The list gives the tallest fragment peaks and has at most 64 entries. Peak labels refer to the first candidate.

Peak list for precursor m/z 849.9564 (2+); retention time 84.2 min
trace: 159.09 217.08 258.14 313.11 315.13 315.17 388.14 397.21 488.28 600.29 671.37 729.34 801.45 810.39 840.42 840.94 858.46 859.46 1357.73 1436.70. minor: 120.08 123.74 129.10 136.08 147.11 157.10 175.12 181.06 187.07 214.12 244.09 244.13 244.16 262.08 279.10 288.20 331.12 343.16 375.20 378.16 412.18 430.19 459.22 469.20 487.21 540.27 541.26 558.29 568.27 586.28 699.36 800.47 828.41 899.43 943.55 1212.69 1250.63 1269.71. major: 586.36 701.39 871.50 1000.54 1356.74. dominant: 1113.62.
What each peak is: y10 at 1113.62 | y9 at 1000.54 | y8 at 871.50 | y5 at 586.36 | y6 at 701.39 | y13 at 1356.74 | y7 at 800.47 | y12 at 1269.71 | b6 at 487.21 | a7 at 558.29 | y1 at 175.12 | b7 at 586.28 | y11 at 1212.69 | b4 at 343.16 | internal GGE at 244.09 | b7-H2O at 568.27 | b6-H2O at 469.20 | a2 at 129.10 | a6 at 459.22 | internal GE at 187.07 | b8 at 699.36 | b3 at 214.12 | b5 at 430.19 | y2 at 288.20 | b9 at 828.41 | b5-H2O at 412.18 | internal SGV at 244.13 | b2 at 157.10 | internal GGES at 331.12 | b10 at 899.43 | a4 at 315.17 | internal ES at 217.08 | a8 at 671.37 | b9-H2O at 810.39 | precursor-H2O++ at 840.94
Sequences that fit:
1. VGGESGVLEAVDGQILR (very high, 99%)
Calculated monoisotopic mass: 1697.8948 Da
Precursor error: +2.0 ppm
Intensity explained: 77%
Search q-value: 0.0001
Neutral mass: 1697.898 Da

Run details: The sample derives from Marchantia polymorpha. The sample: run type: fraction series; material: thallus with rhizoids; pooled conditions: Tak-1, Tak-2, Mpfer-1, Mpmri-1; extract: strong cation exchange fractionation; fraction: SCX fraction 6. Proteins were proteolysed with trypsin. These are HCD spectra acquired on Q Exactive Plus.